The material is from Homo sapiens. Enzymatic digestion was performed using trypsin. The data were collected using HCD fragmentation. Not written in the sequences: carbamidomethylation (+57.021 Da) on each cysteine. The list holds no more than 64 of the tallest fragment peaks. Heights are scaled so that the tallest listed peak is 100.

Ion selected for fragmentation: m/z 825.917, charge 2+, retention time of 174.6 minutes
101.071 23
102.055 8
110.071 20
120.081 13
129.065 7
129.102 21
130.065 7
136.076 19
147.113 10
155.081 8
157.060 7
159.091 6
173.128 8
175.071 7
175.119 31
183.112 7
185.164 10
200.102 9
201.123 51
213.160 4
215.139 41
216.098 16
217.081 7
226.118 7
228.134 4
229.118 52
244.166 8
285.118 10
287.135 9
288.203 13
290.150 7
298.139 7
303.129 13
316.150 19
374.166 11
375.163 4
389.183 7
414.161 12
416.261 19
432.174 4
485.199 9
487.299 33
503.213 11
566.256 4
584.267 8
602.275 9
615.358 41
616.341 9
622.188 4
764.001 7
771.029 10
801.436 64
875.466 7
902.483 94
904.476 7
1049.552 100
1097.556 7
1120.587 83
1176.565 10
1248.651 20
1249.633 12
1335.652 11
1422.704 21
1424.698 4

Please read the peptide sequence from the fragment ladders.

Precursor m/z = 825.917, charge = 2+, neutral mass = 1649.819 Da.

y series read C-terminus first; origin at water plus a proton (19.018):
y1 175.119: +156.101 = R
y2 288.203: +113.084 = L/I
y3 416.261: +128.058 = Q
y4 487.299: +71.038 = A
y5 615.358: +128.059 = Q
y6 801.436: +186.078 = W
y7 902.483: +101.047 = T
y8 1049.552: +147.069 = F
y9 1120.587: +71.035 = A
y10 1248.651: +128.064 = Q
y12 1422.704: +174.053 = maybe S + S
Step from the last y ion to MH+: 228.12 = possibly D + L/I, or E + V

b series, N-terminal end first, starting from the mass of a proton (1.007):
b2 229.118: +228.111 = possibly D + L/I, or E + V, or M + P
b3 316.150: +87.032 = S
b ion 602.275: +286.125 = a stretch of undetermined residues

The complement of y 1248.651 lies 87.03 from b 316.150: S

Putting the steps together: <gap 228.111>SSQAFTWQAQLR. This is not a full sequence. Read L as L or I.

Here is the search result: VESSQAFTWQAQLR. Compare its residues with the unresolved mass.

VE accounts for the 228.111 gap (calc. 228.111).
The peptide's calculated mass is 1649.816 Da.

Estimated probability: 99%
What each peak is:
y1: 175.119
y2: 288.203
y3: 416.261
y4: 487.299
y5: 615.358
y6: 801.436
y7: 902.483
y8: 1049.552
y9: 1120.587
y10: 1248.651
y12: 1422.704
b2: 229.118
b3: 316.150
b6: 602.275
b3-H2O: 298.139
b6-H2O: 584.267
a2: 201.123
int SS-H2O: 157.060
int SS: 175.071
int QA: 200.102
int SQ: 216.098
int ES: 217.081
int SSQ-H2O: 285.118
int SQA: 287.135
int SSQ: 303.129
int SSQA: 374.166
int ESSQ: 432.174
Q immonium: 101.071
E immonium: 102.055
F immonium: 120.081
W immonium: 159.091